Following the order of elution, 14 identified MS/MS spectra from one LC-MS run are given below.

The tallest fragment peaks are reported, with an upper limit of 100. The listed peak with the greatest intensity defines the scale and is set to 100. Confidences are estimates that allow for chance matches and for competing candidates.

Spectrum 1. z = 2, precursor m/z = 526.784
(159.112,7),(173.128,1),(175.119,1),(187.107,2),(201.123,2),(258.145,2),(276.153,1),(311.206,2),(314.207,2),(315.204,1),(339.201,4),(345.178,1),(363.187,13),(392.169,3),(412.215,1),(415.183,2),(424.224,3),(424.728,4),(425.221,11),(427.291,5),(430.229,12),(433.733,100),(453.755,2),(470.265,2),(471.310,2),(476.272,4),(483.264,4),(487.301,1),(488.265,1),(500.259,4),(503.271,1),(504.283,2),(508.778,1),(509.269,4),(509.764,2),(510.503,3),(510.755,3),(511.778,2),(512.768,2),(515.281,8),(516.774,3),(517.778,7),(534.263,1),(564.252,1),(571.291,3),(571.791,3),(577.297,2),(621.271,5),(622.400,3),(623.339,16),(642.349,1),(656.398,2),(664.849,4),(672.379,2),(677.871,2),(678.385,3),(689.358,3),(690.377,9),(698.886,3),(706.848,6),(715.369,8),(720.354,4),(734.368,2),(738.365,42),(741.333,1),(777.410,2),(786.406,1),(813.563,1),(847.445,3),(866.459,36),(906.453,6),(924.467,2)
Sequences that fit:
1) SVKDFISEK - 99%
Matched peaks: 276.153 = y2, 363.187 = y3, 476.272 = y4, 623.339 = y5, 738.365 = y6, 866.459 = y7, 433.733 = y7^2, 483.264 = y8^2, 187.107 = b2, 315.204 = b3, 430.229 = b4, 577.297 = b5, 690.377 = b6, 777.410 = b7, 906.453 = b8, 258.145 = y2-H2O, 345.178 = y3-H2O, 720.354 = y6-H2O, 424.728 = y7-H2O^2, 425.221 = y7-NH3^2, 412.215 = b4-H2O, 159.112 = a2, 517.778 = precursor-H2O^2, 173.128 = IS-CO internal, 201.123 = IS internal, 504.283 = KDFI internal

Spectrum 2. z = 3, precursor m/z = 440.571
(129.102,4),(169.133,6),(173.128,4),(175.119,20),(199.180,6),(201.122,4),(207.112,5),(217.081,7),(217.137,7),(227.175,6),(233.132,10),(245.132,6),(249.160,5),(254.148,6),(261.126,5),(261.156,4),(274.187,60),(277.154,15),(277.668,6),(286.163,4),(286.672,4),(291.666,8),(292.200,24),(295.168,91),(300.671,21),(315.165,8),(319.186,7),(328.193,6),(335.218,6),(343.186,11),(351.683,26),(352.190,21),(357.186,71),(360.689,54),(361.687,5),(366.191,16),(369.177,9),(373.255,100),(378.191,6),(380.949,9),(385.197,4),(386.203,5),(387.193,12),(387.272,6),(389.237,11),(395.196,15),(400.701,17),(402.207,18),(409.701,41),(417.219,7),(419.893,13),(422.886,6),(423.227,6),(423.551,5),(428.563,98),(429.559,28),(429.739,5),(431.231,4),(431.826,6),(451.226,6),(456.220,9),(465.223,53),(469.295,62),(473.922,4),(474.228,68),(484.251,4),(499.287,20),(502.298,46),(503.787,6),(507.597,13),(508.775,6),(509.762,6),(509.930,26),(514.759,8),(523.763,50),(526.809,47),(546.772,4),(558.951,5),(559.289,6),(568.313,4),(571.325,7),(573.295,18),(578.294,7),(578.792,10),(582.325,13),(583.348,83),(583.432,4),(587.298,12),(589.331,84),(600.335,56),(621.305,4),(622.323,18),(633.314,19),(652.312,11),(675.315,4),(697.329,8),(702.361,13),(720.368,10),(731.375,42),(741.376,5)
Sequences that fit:
1) KQELTMSEVVR - 99%
Matched peaks: 175.119 = y1, 274.187 = y2, 373.255 = y3, 502.298 = y4, 589.331 = y5, 295.168 = y5^2, 720.368 = y6, 360.689 = y6^2, 386.203 = b3, 499.287 = b4, 600.335 = b5, 300.671 = b5^2, 731.375 = b6, 366.191 = b6^2, 474.228 = b8^2, 523.763 = b9^2, 573.295 = b10^2, 571.325 = y5-H2O, 286.163 = y5-H2O^2, 702.361 = y6-H2O, 351.683 = y6-H2O^2, 402.207 = y7-H2O^2, 587.298 = y10-H2O^2, 369.177 = b3-NH3, 582.325 = b5-H2O, 291.666 = b5-H2O^2, 357.186 = b6-H2O^2, 400.701 = b7-H2O^2, 465.223 = b8-H2O^2, 514.759 = b9-H2O^2, 217.081 = SE internal

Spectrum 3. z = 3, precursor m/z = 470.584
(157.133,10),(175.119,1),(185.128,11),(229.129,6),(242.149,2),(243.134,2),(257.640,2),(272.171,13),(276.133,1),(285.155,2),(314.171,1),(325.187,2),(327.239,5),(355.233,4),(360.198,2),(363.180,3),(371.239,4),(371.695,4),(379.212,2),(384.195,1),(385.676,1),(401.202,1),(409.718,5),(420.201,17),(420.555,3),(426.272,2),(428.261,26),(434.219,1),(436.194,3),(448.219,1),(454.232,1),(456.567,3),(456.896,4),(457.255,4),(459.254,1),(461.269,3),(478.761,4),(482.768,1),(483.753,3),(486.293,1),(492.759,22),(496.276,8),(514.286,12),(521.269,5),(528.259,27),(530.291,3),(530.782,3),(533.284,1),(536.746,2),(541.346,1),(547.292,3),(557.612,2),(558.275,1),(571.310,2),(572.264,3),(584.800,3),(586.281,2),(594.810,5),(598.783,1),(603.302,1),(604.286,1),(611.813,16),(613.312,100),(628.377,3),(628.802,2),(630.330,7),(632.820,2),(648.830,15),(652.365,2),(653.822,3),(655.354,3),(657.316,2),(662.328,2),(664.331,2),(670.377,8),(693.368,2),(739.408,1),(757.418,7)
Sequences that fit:
1) LAGLALTHEEAER - 99%
Matched peaks: 175.119 = y1, 385.676 = y6^2, 436.194 = y7^2, 528.259 = y9^2, 584.800 = y10^2, 613.312 = y11^2, 648.830 = y12^2, 185.128 = b2, 242.149 = b3, 355.233 = b4, 426.272 = b5, 157.133 = a2, 327.239 = a4

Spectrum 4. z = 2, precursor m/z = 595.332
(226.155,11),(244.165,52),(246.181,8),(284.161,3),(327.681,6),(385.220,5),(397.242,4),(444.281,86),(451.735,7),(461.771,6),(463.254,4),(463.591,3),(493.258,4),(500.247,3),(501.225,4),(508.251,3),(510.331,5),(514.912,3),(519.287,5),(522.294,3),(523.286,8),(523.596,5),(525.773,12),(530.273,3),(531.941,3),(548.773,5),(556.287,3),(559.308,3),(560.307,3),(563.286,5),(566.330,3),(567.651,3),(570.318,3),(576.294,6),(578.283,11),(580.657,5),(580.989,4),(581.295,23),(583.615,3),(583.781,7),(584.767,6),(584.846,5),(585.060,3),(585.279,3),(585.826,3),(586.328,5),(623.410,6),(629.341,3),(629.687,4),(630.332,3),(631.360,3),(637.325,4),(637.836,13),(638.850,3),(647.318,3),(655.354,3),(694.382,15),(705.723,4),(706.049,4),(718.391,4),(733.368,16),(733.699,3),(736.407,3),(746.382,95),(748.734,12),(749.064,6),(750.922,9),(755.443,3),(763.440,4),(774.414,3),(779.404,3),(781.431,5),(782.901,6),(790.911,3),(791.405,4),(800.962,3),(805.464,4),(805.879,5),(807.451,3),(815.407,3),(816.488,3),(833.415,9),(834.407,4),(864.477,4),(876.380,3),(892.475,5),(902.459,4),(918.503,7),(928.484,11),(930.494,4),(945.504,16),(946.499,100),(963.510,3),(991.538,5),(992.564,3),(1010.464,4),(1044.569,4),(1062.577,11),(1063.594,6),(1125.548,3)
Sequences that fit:
1) RVEFVDSLPK - 95%
Matched peaks: 244.165 = y2, 444.281 = y4, 559.308 = y5, 385.220 = b3, 631.360 = b5, 746.382 = b6, 833.415 = b7, 946.499 = b8, 226.155 = y2-H2O, 815.407 = b7-H2O, 928.484 = b8-H2O, 718.391 = a6, 918.503 = a8, 586.328 = precursor-H2O^2

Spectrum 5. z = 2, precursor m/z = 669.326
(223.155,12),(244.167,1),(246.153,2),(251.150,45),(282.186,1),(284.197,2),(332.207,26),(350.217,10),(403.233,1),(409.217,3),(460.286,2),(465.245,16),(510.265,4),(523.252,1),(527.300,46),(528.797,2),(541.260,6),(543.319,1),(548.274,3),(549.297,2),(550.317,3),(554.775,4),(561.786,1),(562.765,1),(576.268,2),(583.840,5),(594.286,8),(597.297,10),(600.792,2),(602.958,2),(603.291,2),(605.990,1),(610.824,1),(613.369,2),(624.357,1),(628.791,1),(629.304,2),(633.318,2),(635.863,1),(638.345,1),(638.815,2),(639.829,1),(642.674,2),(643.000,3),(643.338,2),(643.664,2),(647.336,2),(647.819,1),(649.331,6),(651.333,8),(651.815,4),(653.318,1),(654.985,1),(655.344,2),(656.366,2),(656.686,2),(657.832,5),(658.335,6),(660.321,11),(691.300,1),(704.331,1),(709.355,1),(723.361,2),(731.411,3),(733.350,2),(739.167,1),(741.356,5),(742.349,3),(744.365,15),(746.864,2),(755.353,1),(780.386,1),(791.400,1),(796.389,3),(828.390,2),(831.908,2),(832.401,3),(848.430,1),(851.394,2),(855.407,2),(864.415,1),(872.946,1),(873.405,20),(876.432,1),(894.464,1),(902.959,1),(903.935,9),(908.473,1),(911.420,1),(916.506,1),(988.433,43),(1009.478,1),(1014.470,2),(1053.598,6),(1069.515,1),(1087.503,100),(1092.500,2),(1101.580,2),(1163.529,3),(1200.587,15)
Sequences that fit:
1) HLVDEFSTYAR - 99%
Matched peaks: 246.153 = y2, 409.217 = y3, 510.265 = y4, 597.297 = y5, 744.365 = y6, 873.405 = y7, 988.433 = y8, 1087.503 = y9, 1200.587 = y10, 600.792 = y10^2, 251.150 = b2, 350.217 = b3, 465.245 = b4, 594.286 = b5, 741.356 = b6, 828.390 = b7, 1092.500 = b9, 1163.529 = b10, 332.207 = b3-H2O, 576.268 = b5-H2O, 911.420 = b8-H2O, 223.155 = a2, 660.321 = precursor-H2O^2

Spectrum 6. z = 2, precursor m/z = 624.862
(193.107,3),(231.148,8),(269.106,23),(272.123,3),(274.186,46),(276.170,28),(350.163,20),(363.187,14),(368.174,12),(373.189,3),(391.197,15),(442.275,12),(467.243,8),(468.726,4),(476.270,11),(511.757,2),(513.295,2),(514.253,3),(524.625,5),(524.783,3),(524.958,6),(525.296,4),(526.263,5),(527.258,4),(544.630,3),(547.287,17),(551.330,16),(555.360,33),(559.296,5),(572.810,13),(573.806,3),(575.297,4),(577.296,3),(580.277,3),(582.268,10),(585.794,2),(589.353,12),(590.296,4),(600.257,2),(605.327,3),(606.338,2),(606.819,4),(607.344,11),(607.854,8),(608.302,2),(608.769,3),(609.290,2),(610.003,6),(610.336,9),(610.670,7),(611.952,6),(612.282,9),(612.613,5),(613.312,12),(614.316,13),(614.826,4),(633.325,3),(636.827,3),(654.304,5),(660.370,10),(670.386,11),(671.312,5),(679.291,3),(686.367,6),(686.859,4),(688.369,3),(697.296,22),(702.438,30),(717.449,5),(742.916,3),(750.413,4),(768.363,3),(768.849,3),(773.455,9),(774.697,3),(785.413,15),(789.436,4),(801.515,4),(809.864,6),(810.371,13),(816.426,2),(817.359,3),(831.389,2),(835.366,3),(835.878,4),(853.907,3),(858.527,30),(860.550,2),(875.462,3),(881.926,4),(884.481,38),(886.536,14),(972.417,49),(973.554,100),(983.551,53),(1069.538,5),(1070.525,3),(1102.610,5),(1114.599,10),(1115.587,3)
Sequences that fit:
1) FKDGVLLISEK - 98%
Matched peaks: 363.187 = y3, 476.270 = y4, 589.353 = y5, 702.438 = y6, 858.527 = y8, 551.330 = y10^2, 276.170 = b2, 391.197 = b3, 547.287 = b5, 660.370 = b6, 773.455 = b7, 886.536 = b8, 1102.610 = b10, 373.189 = b3-H2O, 272.123 = DGV internal

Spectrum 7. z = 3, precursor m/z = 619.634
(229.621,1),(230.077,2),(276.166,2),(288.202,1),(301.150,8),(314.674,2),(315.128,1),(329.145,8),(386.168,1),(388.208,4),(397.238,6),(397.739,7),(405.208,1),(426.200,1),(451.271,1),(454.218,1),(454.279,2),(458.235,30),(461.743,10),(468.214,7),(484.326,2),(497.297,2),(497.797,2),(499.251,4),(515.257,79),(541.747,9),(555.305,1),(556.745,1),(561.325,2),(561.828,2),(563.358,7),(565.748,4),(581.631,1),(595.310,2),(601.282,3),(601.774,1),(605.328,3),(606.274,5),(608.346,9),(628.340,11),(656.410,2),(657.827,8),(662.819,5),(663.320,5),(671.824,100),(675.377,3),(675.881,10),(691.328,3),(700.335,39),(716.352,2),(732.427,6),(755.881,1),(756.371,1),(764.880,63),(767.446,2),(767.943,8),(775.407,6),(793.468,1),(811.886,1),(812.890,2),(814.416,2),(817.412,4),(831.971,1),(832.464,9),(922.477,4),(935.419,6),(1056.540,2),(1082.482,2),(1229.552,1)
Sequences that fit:
1) GGDVPGDHTVFFLGPGER - 90%
Matched peaks: 458.235 = y4, 229.621 = y4^2, 515.257 = y5, 628.340 = y6, 314.674 = y6^2, 775.407 = y7, 388.208 = y7^2, 922.477 = y8, 461.743 = y8^2, 716.352 = y13^2, 764.880 = y14^2, 814.416 = y15^2, 230.077 = b3, 329.145 = b4, 426.200 = b5, 935.419 = b10, 468.214 = b10^2, 1082.482 = b11, 541.747 = b11^2, 1229.552 = b12, 671.824 = b13^2, 700.335 = b14^2, 755.881 = y14-H2O^2, 756.371 = y14-NH3^2, 606.274 = b12-H2O^2, 662.819 = b13-H2O^2, 691.328 = b14-H2O^2, 301.150 = a4, 663.320 = b13-H2O^2 M+1

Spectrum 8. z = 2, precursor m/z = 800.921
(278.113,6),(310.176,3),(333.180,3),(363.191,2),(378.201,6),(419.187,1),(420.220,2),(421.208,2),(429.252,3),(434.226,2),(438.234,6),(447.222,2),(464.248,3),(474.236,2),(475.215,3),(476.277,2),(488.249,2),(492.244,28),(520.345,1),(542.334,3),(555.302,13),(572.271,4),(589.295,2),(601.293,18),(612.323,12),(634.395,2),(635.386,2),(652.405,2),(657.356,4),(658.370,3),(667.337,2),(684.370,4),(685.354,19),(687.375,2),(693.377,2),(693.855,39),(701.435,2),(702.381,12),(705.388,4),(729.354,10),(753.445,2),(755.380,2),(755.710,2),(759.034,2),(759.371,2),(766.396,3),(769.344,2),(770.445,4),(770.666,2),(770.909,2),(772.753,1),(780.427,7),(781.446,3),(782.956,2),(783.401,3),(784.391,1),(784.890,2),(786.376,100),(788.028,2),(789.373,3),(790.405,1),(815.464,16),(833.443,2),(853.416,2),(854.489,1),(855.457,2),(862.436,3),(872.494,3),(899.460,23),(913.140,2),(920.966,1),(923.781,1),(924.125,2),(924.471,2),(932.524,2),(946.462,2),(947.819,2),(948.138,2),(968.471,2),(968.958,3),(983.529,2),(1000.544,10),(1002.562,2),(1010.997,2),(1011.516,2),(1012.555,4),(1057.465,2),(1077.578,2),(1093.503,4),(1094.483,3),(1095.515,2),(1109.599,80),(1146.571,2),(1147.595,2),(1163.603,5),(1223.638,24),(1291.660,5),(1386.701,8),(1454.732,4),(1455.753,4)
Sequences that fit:
1) TLYNPIIGQYQYK - 99%
Matched peaks: 310.176 = y2, 438.234 = y3, 601.293 = y4, 729.354 = y5, 786.376 = y6, 899.460 = y7, 1109.599 = y9, 555.302 = y9^2, 1223.638 = y10, 612.323 = y10^2, 1386.701 = y11, 693.855 = y11^2, 378.201 = b3, 492.244 = b4, 589.295 = b5, 702.381 = b6, 815.464 = b7, 1000.544 = b9, 1163.603 = b10, 1291.660 = b11, 1454.732 = b12, 421.208 = y3-NH3, 769.344 = y6-NH3, 474.236 = b4-H2O, 475.215 = b4-NH3, 572.271 = b5-NH3, 684.370 = b6-H2O, 685.354 = b6-NH3, 855.457 = b8-NH3, 1146.571 = b10-NH3, 464.248 = a4, 278.113 = YN internal, 488.249 = LYNP internal

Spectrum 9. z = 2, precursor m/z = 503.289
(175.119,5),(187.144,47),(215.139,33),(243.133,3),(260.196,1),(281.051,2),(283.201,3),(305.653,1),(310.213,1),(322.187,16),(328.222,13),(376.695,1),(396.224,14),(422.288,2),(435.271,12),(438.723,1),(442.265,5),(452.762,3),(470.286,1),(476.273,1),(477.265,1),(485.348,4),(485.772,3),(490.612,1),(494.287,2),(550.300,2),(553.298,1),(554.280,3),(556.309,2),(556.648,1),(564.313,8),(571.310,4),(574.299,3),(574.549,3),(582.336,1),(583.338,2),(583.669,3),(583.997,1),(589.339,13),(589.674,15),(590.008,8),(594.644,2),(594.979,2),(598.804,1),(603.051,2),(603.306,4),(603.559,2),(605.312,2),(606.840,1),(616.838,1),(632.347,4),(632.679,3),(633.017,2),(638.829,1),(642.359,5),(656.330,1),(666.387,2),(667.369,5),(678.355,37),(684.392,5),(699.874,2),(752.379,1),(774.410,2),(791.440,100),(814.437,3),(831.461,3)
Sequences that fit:
1) TLLNEIFR - 99%
Matched peaks: 175.119 = y1, 322.187 = y2, 435.271 = y3, 564.313 = y4, 678.355 = y5, 791.440 = y6, 396.224 = y6^2, 452.762 = y7^2, 215.139 = b2, 328.222 = b3, 442.265 = b4, 571.310 = b5, 684.392 = b6, 831.461 = b7, 774.410 = y6-NH3, 310.213 = b3-H2O, 553.298 = b5-H2O, 554.280 = b5-NH3, 666.387 = b6-H2O, 667.369 = b6-NH3, 814.437 = b7-NH3, 187.144 = a2, 494.287 = precursor-H2O^2, 243.133 = EI internal

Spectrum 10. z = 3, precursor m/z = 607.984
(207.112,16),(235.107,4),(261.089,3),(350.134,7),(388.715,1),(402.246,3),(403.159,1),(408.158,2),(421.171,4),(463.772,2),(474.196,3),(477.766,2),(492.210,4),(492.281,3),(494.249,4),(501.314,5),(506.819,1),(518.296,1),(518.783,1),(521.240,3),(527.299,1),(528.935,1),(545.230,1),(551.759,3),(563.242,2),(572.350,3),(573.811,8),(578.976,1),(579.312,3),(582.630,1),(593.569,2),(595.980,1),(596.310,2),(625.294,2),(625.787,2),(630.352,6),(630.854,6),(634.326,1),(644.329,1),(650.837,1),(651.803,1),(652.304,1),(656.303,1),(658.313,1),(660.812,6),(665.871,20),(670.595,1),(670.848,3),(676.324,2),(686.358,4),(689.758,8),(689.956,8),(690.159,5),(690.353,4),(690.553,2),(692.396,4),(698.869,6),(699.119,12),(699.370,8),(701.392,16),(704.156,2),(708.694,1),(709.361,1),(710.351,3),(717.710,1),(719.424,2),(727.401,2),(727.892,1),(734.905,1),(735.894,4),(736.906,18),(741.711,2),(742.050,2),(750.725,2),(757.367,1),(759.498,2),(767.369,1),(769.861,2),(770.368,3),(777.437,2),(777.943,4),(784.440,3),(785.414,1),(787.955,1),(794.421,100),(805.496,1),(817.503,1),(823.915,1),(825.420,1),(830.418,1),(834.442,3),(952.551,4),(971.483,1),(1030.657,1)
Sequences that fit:
1) SFDAAALYGHVSTLLEK - 99%
Matched peaks: 463.772 = y8^2, 492.281 = y9^2, 573.811 = y10^2, 630.352 = y11^2, 665.871 = y12^2, 701.392 = y13^2, 736.906 = y14^2, 794.421 = y15^2, 578.976 = y16^3, 235.107 = b2, 350.134 = b3, 421.171 = b4, 492.210 = b5, 563.242 = b6, 676.324 = b7, 660.812 = b13^2, 785.414 = y15-H2O^2, 403.159 = b4-H2O, 474.196 = b5-H2O, 545.230 = b6-H2O, 658.313 = b7-H2O, 651.803 = b13-H2O^2, 207.112 = a2, 630.854 = y11^2 M+1, 652.304 = b13-H2O^2 M+1

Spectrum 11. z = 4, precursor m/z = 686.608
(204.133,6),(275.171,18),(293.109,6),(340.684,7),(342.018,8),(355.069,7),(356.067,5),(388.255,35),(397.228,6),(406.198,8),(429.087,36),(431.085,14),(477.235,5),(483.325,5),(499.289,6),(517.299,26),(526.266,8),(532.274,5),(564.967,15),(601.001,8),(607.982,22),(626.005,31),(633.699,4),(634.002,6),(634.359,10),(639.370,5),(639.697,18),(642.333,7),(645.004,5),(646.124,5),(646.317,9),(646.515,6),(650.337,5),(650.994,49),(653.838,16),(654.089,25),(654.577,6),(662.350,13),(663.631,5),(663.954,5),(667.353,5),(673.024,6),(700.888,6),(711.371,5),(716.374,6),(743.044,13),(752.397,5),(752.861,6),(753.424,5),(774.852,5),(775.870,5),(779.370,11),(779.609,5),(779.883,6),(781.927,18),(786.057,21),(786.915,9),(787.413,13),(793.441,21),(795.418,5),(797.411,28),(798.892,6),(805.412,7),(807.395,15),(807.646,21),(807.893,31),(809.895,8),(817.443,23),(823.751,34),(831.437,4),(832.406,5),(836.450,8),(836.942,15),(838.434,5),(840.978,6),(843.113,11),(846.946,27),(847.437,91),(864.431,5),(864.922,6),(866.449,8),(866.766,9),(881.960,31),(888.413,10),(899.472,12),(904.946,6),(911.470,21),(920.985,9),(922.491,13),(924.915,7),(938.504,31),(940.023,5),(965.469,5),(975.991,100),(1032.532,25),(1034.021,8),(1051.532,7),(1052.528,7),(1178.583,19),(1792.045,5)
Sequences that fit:
1) LVEVIKGDKTSMEYVEEIYELAGK - 90%
Matched peaks: 204.133 = y2, 275.171 = y3, 388.255 = y4, 517.299 = y5, 340.684 = y6^2, 793.441 = y7, 397.228 = y7^2, 922.491 = y8, 1051.532 = y9, 526.266 = y9^2, 797.411 = b14^2, 846.946 = b15^2, 564.967 = b15^3, 911.470 = b16^2, 607.982 = b16^3, 975.991 = b17^2, 650.994 = b17^3, 1032.532 = b18^2, 743.044 = b19^3, 1178.583 = b20^2, 786.057 = b20^3, 823.751 = b21^3, 847.437 = b22^3, 866.449 = b23^3, 499.289 = y5-H2O, 662.350 = y6-H2O, 838.434 = b15-NH3^2, 406.198 = EIY internal, 477.235 = YELA internal, 1052.528 = y9 M+1

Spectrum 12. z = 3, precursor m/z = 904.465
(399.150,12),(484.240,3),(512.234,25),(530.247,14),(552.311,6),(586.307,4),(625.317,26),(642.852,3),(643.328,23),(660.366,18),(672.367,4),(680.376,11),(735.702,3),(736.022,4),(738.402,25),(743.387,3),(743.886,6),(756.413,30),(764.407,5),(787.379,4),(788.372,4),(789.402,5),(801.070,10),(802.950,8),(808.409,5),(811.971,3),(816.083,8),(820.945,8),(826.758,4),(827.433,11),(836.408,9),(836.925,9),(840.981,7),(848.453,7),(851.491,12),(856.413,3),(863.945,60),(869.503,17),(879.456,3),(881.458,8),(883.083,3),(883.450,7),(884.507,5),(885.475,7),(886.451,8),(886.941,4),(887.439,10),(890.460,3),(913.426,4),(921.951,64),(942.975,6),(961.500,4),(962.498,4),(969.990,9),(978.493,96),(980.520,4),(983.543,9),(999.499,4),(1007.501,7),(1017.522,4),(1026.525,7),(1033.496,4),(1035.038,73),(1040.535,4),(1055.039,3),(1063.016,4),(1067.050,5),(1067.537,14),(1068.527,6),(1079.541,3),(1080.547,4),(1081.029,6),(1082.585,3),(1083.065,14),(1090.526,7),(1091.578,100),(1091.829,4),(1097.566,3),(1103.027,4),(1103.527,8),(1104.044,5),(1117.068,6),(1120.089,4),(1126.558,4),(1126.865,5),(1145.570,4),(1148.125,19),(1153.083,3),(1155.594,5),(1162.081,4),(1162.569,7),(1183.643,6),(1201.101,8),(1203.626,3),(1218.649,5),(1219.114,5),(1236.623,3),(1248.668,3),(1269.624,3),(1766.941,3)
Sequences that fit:
1) ESEAILIINGGENSLDKTFQYITR - 99%
Matched peaks: 552.311 = y4, 680.376 = y5, 827.433 = y6, 586.307 = y9^2, 642.852 = y10^2, 743.387 = y12^2, 836.408 = y14^2, 921.951 = y16^2, 978.493 = y17^2, 1035.038 = y18^2, 1091.578 = y19^2, 1148.125 = y20^2, 1183.643 = y21^2, 530.247 = b5, 643.328 = b6, 756.413 = b7, 869.503 = b8, 983.543 = b9, 1097.566 = b11, 942.975 = b18^2, 1080.547 = b20^2, 1162.081 = b21^2, 856.413 = y15-NH3^2, 913.426 = y16-NH3^2, 969.990 = y17-NH3^2, 1026.525 = y18-NH3^2, 1082.585 = y19-H2O^2, 1083.065 = y19-NH3^2, 399.150 = b4-H2O, 512.234 = b5-H2O, 625.317 = b6-H2O, 738.402 = b7-H2O, 851.491 = b8-H2O, 883.450 = b17-H2O^2, 1007.501 = b19-H2O^2, 1153.083 = b21-H2O^2, 743.886 = y12^2 M+1

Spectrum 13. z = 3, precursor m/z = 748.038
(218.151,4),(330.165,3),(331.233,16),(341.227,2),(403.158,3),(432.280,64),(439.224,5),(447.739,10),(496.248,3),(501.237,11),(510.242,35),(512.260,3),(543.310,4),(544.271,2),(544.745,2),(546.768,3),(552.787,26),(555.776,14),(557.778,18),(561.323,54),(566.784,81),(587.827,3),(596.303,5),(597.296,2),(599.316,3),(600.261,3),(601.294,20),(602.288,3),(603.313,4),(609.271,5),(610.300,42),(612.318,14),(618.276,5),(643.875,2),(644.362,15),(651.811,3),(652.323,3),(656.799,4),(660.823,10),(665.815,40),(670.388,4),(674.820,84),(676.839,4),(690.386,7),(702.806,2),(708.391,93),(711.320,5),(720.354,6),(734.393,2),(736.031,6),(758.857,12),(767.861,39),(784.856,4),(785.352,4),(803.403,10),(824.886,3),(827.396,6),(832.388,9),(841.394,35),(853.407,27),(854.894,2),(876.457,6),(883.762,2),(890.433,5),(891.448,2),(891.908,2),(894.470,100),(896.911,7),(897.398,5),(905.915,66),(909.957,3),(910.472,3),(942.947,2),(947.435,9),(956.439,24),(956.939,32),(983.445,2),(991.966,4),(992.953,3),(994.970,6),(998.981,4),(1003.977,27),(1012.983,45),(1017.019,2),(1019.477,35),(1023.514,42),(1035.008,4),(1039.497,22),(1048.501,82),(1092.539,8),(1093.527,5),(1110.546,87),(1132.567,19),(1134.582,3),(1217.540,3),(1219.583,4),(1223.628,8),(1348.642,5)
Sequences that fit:
1) IAREEGFSEISEWFETLAK - 99%
Matched peaks: 218.151 = y2, 331.233 = y3, 432.280 = y4, 561.323 = y5, 708.391 = y6, 894.470 = y7, 447.739 = y7^2, 1023.514 = y8, 512.260 = y8^2, 1110.546 = y9, 555.776 = y9^2, 1223.628 = y10, 612.318 = y10^2, 676.839 = y11^2, 720.354 = y12^2, 341.227 = b3, 599.316 = b5, 803.403 = b7, 890.433 = b8, 1019.477 = b9, 510.242 = b9^2, 1132.567 = b10, 566.784 = b10^2, 1219.583 = b11, 610.300 = b11^2, 1348.642 = b12, 674.820 = b12^2, 767.861 = b13^2, 841.394 = b14^2, 905.915 = b15^2, 956.439 = b16^2, 1012.983 = b17^2, 1048.501 = b18^2, 543.310 = y5-H2O, 690.386 = y6-H2O, 876.457 = y7-H2O, 439.224 = y7-NH3^2, 1092.539 = y9-H2O, 1093.527 = y9-NH3, 546.768 = y9-H2O^2, 603.313 = y10-H2O^2, 501.237 = b9-H2O^2, 557.778 = b10-H2O^2, 601.294 = b11-H2O^2, 665.815 = b12-H2O^2, 758.857 = b13-H2O^2, 832.388 = b14-H2O^2, 896.911 = b15-H2O^2, 897.398 = b15-NH3^2, 947.435 = b16-H2O^2, 1003.977 = b17-H2O^2, 1039.497 = b18-H2O^2, 330.165 = SEI internal, 403.158 = SEW internal, 956.939 = b16^2 M+1

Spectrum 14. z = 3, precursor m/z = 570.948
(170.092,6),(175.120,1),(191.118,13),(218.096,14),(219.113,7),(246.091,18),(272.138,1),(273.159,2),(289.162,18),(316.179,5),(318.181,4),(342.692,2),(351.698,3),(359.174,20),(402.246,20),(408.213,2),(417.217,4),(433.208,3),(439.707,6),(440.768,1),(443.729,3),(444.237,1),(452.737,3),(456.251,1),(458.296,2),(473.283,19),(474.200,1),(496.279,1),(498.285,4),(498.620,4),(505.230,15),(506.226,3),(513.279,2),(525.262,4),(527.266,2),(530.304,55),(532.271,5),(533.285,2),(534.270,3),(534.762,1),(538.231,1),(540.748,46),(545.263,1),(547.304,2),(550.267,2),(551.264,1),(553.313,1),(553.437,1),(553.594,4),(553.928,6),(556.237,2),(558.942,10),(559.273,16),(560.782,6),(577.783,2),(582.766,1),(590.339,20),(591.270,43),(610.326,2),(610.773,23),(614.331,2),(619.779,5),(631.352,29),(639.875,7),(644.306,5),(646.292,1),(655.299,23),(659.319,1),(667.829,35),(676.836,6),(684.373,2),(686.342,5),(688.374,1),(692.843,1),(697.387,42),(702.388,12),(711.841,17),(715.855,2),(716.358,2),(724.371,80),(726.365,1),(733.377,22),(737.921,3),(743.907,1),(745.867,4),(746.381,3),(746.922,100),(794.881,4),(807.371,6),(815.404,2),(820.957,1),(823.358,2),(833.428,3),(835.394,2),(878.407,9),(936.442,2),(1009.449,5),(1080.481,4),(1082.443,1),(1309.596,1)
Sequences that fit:
1) NMIDVAYAMATGALNR - 99%
Matched peaks: 175.120 = y1, 289.162 = y2, 402.246 = y3, 473.283 = y4, 530.304 = y5, 631.352 = y6, 316.179 = y6^2, 702.388 = y7, 351.698 = y7^2, 833.428 = y8, 417.217 = y8^2, 452.737 = y9^2, 534.270 = y10^2, 676.836 = y13^2, 733.377 = y14^2, 246.091 = b2, 359.174 = b3, 474.200 = b4, 644.306 = b6, 807.371 = b7, 878.407 = b8, 1009.449 = b9, 1080.481 = b10, 1309.596 = b13, 272.138 = y2-NH3, 513.279 = y5-NH3, 614.331 = y6-NH3, 684.373 = y7-H2O, 342.692 = y7-H2O^2, 408.213 = y8-H2O^2, 443.729 = y9-H2O^2, 525.262 = y10-H2O^2, 560.782 = y11-H2O^2, 667.829 = y13-H2O^2, 724.371 = y14-H2O^2, 218.096 = a2

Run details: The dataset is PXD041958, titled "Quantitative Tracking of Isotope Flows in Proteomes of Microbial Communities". Experimental condition: organism: acid mine drainage microbial community; material: biofilm; time: time point 0; setting: laboratory bioreactor, 40 °C, aerobic. Proteolysis: trypsin. For these measurements the instrument was LTQ Orbitrap Velos and fragmentation was done by CID.